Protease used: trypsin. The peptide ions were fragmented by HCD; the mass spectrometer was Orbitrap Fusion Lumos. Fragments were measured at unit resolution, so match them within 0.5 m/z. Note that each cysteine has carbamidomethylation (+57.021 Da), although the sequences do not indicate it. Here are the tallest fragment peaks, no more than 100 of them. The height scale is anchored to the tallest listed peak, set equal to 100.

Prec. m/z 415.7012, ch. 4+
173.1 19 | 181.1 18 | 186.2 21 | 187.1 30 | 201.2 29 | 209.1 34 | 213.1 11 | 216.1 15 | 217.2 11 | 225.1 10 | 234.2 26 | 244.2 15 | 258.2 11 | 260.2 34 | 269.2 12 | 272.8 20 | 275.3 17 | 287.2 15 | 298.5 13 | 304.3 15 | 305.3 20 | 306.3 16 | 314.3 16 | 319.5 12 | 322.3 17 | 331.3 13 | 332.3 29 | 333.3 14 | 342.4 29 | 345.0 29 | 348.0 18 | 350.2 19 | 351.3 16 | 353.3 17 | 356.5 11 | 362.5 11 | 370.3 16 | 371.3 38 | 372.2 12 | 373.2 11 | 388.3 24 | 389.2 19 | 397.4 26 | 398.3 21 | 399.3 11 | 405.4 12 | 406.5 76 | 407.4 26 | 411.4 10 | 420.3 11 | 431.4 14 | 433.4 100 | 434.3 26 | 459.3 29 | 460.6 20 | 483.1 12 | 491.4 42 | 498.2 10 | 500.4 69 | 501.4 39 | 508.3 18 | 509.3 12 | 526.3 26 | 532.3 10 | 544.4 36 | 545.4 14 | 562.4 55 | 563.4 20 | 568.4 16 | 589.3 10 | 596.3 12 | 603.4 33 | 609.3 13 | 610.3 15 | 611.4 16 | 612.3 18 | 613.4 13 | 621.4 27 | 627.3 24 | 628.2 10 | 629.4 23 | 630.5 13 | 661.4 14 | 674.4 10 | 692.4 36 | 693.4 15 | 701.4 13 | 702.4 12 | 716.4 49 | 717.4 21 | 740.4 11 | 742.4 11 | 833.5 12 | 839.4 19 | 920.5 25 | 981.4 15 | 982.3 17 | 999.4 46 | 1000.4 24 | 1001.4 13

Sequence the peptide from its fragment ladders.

A neutral mass of 1658.776 Da follows from the precursor at m/z 415.7012 with charge 4+.

Series: y; read from: C-terminus; start: water plus a proton (19.018):
y2 275.3: +256.3 = tentatively K/Q + K/Q
y3 332.3: +57.0 = G
y4 433.4: +101.1 = T
y5 562.4: +129.0 = E
y6 661.4: +99.0 = V
y8 833.5: +172.1 = a gap (could be A + T, or D + G, in either order)
y9 920.5: +87.0 = S
The gap from the last y ion to the whole peptide (MH+) is 739.3, which corresponds to a stretch of undetermined residues

Here is the b series, read from the N-terminus and starting from a proton (1.007):
b2 258.2: +257.2 = a gap (could be A + W, or C(+57.02) + P, or E + K/Q, or R + T, in either order)
b4 526.3: +268.1 = a gap (could be H + M, in either order)
b5 627.3: +101.0 = T
b6 740.4: +113.1 = L/I
b? 999.4: +259.0 = a gap (could be C(+57.02) + V, or K/Q + M, in either order)

These singly charged ions give only part of the sequence: [257.2][268.1]TLS[172.1]VETG[256.3]. Read L as L or I.

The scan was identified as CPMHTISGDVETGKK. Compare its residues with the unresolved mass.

257.2 Da is C[Carbamidomethyl]P, whose residues add up to 257.083.
268.1 Da is MH, whose residues add up to 268.099.
172.1 Da is GD, whose residues add up to 172.048.
256.3 Da is KK, whose residues add up to 256.190.
Whole peptide: calculated 1658.776 Da, measured 1658.776.

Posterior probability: 0.99
Annotation: 433.4 [y4] | 500.4 [b9++] | 562.4 [y5] | 999.4 [b9] | 491.4 [b9-H2O++] | 332.3 [y3] | 434.3 [y4 13C] | 526.3 [b4] | 920.5 [y9] | 1000.4 [b9 13C] | 627.3 [b5] | 563.4 [y5 13C] | 275.3 [y2] | 314.3 [b5++ or y3-H2O] | 661.4 [y6] | 609.3 [b5-H2O] | 833.5 [y8] | 740.4 [b6] | 258.2 [b2] | 628.2 [b5 13C]